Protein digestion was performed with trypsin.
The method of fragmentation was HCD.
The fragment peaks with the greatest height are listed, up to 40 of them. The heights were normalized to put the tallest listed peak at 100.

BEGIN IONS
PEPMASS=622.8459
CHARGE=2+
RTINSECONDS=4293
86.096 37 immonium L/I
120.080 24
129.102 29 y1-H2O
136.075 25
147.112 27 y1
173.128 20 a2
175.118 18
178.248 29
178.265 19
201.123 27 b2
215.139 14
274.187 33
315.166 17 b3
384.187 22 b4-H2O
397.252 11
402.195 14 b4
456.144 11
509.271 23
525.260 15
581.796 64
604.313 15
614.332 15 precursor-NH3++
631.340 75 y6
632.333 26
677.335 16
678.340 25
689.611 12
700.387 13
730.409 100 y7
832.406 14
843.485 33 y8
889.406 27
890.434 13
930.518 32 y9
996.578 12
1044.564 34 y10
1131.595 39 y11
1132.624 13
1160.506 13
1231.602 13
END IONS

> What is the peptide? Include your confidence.
ISNSLVGDQLAK
P(correct): 99%
Competing matches: none

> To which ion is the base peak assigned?
The ion at m/z 730.409 is y7, corresponding to the last 7 residues (VGDQLAK), charge 1+.